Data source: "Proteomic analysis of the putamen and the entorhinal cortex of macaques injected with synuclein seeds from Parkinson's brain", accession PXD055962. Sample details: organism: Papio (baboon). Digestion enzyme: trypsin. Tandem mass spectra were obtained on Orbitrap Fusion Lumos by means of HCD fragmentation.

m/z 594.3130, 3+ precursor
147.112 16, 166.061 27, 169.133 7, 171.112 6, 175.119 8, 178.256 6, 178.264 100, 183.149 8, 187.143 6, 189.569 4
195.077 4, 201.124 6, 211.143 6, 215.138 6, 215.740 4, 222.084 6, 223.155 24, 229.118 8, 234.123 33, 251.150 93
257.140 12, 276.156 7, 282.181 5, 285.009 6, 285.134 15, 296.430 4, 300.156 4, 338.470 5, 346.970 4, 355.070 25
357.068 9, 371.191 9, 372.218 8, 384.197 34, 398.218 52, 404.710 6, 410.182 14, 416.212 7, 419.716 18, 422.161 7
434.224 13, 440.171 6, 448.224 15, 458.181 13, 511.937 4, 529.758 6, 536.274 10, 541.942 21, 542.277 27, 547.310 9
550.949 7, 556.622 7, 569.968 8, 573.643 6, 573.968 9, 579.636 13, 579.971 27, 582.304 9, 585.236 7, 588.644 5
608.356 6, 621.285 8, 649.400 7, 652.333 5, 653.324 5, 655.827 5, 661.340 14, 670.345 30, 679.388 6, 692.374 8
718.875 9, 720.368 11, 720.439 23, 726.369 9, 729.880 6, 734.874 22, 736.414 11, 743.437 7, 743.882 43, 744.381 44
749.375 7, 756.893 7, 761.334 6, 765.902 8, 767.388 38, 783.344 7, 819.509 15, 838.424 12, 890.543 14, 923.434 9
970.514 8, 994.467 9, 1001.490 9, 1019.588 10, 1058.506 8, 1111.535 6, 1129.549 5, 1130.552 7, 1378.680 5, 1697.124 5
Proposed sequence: unassigned
Neutral mass: 1779.917 Da